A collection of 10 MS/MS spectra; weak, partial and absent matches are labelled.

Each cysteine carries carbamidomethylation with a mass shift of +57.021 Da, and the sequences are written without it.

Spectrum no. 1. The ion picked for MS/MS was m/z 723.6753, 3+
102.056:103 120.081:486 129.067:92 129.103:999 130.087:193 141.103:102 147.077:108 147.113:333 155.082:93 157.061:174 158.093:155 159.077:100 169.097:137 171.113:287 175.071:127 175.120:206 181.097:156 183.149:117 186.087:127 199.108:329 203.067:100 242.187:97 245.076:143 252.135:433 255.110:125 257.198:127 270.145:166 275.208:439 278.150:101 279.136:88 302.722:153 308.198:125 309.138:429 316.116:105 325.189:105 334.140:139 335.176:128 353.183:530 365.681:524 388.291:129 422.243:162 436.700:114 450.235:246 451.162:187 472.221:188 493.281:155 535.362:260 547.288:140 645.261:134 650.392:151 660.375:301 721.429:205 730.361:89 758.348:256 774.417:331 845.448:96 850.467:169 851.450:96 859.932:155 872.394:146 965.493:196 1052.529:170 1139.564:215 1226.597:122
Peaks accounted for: 102.06: immonium E, 120.08: immonium F, 129.10: y(1)-H2O, 130.09: y(1)-NH3, 141.10: int. PA-CO, 147.08: int. SS-CO, 147.11: y(1), 157.06: int. SS-H2O, 158.09: int. NA-CO, 159.08: int. AS, 169.10: int. PA, 171.11: a(2), 175.07: int. SS, 181.10: b(2)-H2O, 186.09: int. NA, 199.11: b(2), 203.07: int. SD, 242.19: int. IK, 245.08: int. DE, 252.14: b(3)-H2O, 257.20: y(2)-H2O, 270.15: b(3), 275.21: y(2), 308.20: int. PPI, 316.12: int. DEA, 325.19: int. PIN, 334.14: int. ADF, 353.18: b(4)-H3PO4, 388.29: y(3), 422.24: int. PPIN, 450.24: b(5)-H3PO4, 451.16: b(4), 493.28: int. PPINA, 535.36: y(4), 547.29: b(6)-H3PO4, 645.26: b(6), 650.39: y(5), 660.38: b(7)-H3PO4, 721.43: y(6), 730.36: a(7), 758.35: b(7), 774.42: b(8)-H3PO4, 845.45: b(9)-H3PO4, 850.47: y(7), 859.93: y(16) 2+, 872.39: b(8), 965.49: y(8), 1052.53: y(9), 1139.56: y(10), 1226.60: y(11)
Putative IDs:
1) TPAT[+79.9663]PPINASSSDEADFIKK (prob. 80%)
2) T[+79.9663]PATPPINASSSDEADFIKK (prob. 20%)

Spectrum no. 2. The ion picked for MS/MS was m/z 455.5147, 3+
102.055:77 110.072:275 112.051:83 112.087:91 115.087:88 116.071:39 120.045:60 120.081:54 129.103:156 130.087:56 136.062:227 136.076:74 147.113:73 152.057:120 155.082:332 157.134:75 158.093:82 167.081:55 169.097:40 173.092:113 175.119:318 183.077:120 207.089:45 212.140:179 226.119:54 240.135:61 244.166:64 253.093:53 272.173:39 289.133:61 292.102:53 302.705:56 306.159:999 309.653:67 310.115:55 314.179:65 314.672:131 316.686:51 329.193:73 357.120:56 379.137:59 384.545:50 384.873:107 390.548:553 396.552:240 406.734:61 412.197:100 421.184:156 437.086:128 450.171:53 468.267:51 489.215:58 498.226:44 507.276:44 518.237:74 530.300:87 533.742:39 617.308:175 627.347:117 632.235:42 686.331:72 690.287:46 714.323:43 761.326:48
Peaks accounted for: 102.06: a(1), 110.07: immonium H, 112.09: immonium R-NH3, 158.09: y(1)-NH3, 173.09: a(2), 175.12: y(1), 183.08: b(2)-H2O, 289.13: y(2)-NH3, 306.16: y(2), 310.12: int. GDH, 412.20: y(7)-H3PO4 2+, 421.18: y(3), 498.23: y(9)-H3PO4 2+, 533.74: y(10)-H3PO4 2+, 617.31: y(5), 686.33: y(6)-H3PO4
Putative IDs:
1) EAAGDHS[+79.9663]PVDMR (prob. 99%)

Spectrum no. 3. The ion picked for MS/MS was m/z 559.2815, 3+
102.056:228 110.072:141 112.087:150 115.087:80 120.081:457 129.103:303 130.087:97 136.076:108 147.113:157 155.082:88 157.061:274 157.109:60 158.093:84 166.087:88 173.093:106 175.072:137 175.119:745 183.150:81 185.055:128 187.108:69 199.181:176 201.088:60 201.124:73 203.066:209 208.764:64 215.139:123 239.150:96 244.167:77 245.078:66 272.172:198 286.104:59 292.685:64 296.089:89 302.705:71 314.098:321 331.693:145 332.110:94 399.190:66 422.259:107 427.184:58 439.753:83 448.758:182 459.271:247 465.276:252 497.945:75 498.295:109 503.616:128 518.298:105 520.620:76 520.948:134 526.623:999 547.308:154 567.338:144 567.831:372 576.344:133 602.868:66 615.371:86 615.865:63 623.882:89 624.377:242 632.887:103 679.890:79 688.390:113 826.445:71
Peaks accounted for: none made
Putative IDs: no reliable match

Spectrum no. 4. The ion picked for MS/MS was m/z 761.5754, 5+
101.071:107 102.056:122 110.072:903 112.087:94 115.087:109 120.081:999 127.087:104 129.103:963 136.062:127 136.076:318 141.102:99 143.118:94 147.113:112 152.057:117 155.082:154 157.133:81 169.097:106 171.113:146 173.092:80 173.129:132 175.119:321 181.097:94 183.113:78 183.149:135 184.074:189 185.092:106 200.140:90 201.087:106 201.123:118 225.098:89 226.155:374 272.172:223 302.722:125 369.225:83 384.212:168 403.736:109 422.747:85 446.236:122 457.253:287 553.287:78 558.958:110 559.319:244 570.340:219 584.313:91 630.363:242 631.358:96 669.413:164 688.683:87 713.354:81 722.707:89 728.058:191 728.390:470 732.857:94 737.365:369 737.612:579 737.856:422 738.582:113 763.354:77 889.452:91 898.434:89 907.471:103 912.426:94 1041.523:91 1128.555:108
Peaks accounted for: none made
Putative IDs: none found

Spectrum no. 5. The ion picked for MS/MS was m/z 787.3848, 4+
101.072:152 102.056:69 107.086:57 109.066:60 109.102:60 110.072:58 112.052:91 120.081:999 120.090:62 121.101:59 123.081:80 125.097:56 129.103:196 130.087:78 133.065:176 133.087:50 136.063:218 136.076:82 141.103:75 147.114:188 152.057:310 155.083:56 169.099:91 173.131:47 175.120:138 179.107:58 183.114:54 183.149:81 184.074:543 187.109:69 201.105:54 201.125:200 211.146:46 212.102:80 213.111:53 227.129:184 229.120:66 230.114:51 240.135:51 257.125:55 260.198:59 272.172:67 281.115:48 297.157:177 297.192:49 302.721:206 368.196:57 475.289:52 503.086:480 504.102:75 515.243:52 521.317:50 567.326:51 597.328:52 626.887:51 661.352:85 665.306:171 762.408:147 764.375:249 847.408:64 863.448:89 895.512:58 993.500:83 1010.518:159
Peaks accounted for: none made
Putative IDs: not identified

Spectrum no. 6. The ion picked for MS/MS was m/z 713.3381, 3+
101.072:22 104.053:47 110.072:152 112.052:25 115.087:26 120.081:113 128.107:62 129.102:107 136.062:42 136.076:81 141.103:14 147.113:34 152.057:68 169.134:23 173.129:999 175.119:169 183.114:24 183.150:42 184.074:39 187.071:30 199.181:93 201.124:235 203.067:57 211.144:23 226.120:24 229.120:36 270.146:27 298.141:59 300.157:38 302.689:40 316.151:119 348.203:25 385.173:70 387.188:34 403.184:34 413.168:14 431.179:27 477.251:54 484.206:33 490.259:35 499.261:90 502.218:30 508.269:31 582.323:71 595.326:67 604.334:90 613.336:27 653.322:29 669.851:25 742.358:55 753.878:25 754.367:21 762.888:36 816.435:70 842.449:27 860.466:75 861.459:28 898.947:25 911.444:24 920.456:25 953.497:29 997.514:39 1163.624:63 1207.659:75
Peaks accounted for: 104.05: immonium M, 110.07: immonium H, 173.13: a(2), 175.12: y(1), 183.11: b(2)-H2O, 183.15: int. PL-CO, 187.07: int. DA, 201.12: b(2), 203.07: int. DS, 211.14: int. PL, 229.12: int. ID, 298.14: b(3)-H2O, 300.16: int. IDA, 316.15: b(3), 348.20: int. PLH, 385.17: b(4)-H2O, 387.19: int. SIDA, 403.18: b(4), 431.18: int. DSID, 499.26: y(9)-H3PO4 2+, 604.33: y(11)-H3PO4 2+, 653.32: y(11) 2+, 669.85: y(12)-H3PO4 2+, 754.37: y(13) 2+, 762.89: y(14)-H3PO4 2+, 860.47: y(8)-H3PO4, 861.46: y(8)-H3PO4 iso1, 920.46: y(17)-H3PO4 2+, 997.51: y(9)-H3PO4, 1207.66: y(11)-H3PO4
Putative IDs:
1) SIDSIDAMPLHS[+79.9663]SNTSVKR (prob. 30%)
2) SIDSIDAMPLHSS[+79.9663]NTSVKR (prob. 30%)
3) SIDSIDAMPLHSSNTS[+79.9663]VKR (prob. 25%)
4) SIDSIDAMPLHSSNT[+79.9663]SVKR (prob. 10%)

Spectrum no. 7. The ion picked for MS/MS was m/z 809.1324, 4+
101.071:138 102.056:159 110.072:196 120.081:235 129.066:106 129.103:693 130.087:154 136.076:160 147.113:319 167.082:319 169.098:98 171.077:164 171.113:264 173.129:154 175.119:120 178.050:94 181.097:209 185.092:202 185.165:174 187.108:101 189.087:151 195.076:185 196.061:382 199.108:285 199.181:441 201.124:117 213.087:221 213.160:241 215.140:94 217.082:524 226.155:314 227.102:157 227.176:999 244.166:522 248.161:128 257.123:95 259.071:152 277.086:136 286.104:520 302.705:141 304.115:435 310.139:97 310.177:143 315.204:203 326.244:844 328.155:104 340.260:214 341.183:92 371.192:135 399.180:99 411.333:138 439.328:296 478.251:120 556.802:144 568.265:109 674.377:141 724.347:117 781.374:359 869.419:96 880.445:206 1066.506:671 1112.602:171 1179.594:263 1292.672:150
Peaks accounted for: none made
Putative IDs: unidentified

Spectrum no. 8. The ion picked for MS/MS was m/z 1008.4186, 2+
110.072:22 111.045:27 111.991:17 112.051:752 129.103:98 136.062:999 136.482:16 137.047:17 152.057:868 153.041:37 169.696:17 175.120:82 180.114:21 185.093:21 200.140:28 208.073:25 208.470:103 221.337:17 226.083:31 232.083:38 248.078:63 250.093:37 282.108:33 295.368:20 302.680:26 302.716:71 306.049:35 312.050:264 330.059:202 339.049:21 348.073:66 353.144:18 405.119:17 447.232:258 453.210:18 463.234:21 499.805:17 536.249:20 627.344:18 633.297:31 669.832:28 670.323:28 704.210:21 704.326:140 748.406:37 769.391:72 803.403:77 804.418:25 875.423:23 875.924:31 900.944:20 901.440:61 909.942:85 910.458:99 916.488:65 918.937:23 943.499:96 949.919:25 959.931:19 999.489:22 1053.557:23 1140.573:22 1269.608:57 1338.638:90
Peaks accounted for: 110.07: immonium H, 175.12: y(1), 282.11: b(3)-H3PO4, 353.14: b(4)-H3PO4, 447.23: y(4), 633.30: y(6), 669.83: y(13)-H3PO4 2+, 670.32: y(13)-H3PO4 2+ iso1, 704.33: y(7), 769.39: y(15)-H3PO4 2+, 803.40: y(8), 804.42: y(8) iso1, 875.42: y(17)-H3PO4 2+, 875.92: y(17)-H3PO4 2+ iso1, 916.49: y(9), 1053.56: y(10), 1140.57: y(11), 1269.61: y(12), 1338.64: y(13)-H3PO4
Putative IDs:
1) S[+79.9663]PDAKS[+79.9663]ESHLVAADGQSR at M+1 (prob. 98%)

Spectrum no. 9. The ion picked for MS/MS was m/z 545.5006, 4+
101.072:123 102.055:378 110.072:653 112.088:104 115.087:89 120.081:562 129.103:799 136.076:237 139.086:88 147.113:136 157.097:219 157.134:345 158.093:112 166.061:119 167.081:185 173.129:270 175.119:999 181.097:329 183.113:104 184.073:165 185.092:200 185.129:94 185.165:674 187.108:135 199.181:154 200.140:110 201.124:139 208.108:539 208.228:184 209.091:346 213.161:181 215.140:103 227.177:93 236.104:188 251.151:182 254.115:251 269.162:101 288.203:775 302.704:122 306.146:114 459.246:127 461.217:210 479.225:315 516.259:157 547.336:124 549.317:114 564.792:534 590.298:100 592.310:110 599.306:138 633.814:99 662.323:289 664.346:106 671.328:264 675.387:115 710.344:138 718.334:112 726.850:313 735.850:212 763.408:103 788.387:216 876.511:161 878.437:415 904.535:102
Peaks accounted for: none made
Putative IDs: unassigned

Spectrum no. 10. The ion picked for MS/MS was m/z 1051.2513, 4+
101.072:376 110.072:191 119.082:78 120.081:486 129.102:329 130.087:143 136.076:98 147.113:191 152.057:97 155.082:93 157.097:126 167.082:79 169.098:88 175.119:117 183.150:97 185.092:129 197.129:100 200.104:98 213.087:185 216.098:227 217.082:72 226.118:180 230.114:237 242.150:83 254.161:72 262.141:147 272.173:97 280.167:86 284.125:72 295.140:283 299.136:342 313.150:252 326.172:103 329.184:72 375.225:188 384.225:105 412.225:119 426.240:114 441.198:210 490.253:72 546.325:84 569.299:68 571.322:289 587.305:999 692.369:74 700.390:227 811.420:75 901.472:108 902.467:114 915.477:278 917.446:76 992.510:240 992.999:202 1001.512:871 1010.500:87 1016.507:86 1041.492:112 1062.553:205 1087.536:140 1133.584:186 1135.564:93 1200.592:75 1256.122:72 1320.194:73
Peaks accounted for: none made
Putative IDs: no confident match

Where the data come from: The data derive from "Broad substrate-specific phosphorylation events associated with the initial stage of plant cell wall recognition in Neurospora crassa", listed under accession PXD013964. The biological source of the sample is Neurospora crassa. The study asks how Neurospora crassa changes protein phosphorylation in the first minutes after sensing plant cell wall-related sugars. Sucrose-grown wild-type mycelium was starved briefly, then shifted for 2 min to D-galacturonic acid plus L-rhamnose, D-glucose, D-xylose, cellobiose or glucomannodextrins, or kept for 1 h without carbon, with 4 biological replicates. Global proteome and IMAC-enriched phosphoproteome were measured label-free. Data acquired on Q Exactive.